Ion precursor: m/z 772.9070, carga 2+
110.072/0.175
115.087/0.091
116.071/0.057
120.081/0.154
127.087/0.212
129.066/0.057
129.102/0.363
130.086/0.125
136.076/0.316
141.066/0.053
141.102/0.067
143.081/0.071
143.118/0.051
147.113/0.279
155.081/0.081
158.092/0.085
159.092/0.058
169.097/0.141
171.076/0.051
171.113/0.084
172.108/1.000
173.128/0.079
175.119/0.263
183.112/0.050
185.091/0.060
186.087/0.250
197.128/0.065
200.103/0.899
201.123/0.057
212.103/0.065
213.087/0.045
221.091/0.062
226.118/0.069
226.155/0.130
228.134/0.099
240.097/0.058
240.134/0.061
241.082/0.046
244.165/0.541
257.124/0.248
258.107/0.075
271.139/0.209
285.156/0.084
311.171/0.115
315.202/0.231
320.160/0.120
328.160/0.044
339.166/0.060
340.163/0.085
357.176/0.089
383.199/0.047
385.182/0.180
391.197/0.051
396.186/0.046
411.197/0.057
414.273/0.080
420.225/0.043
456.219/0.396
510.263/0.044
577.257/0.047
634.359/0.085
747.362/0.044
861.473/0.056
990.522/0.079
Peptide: [Carbamidomethyl]-AAANAVEGAVGYVAPK
Confidence in the match: fairly confident
PTMs: carbamidomethylation on the N-terminus
Chemical formula: C68H109N19O22
Matched intensity: 75%
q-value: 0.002
Observed mass: 1543.799 Da
Assigned peaks: 172.108: a2 | 200.103: b2 | 244.165: y2 | 456.219: b5 | 129.102: y1-H2O | 136.076: imm(Y) | 147.113: y1 | 186.087: int(AN) | 257.124: int(AAN) | 315.202: y3 | 271.139: b3 | 385.182: b4 | 169.097: int(AP) | 226.155: y2-H2O | 130.086: y1-NH3 | 320.160: int(VGY) | 228.134: int(GAV) | 115.087: int(AA-CO) | 357.176: int(AVEG) | 158.092: int(AN-CO) | 634.359: y6 | 285.156: int(NAV) | 171.113: int(AV) | 414.273: y4 | 990.522: y10 | 258.107: int(EGA) | 143.081: int(AA) | 141.102: int(AP-CO) | 221.091: int(GY) | 240.097: int(EGA-H2O) | 129.066: b1 | 861.473: y9 | 143.118: int(AV-CO) | 391.197: int(AVGY) | 328.160: int(AANA)

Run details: Digestion: trypsin. Fragmentation technique: HCD.